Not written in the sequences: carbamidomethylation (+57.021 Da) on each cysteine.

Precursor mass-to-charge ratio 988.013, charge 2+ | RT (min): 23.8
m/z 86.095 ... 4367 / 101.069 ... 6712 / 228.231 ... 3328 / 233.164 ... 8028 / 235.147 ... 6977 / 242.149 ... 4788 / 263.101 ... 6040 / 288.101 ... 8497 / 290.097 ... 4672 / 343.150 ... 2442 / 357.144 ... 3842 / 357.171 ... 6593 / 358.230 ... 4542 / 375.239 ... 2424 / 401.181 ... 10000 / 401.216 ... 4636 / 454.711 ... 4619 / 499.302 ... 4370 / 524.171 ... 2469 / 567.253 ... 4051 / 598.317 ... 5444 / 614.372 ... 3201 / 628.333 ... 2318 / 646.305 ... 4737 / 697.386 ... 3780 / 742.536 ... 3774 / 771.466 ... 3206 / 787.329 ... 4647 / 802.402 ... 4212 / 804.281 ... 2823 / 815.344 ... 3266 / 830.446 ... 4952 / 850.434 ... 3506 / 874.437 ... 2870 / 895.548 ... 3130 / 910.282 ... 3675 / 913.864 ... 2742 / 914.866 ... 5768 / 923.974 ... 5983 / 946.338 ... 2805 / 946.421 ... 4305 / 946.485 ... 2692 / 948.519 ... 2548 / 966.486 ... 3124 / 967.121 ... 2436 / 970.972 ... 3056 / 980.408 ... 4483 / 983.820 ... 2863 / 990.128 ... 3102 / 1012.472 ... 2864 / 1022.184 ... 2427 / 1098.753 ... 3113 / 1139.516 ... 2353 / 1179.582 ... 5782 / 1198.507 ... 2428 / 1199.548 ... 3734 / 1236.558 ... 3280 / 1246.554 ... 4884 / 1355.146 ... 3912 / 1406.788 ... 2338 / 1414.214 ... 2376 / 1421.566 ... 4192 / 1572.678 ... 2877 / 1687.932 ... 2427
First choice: [Formyl]-TGGLQLVVYADTDSVRPR [35%]
Measured neutral mass: 1974.011 Da
Assigned peaks: Imm-L/I 86.095 | Imm-Q 101.069 | b6 598.317 | y5 614.372 | b7 697.386 | y7 830.446 | y10 1179.582

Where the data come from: Proteins were subjected to digestion with trypsin. Fragmentation | CID.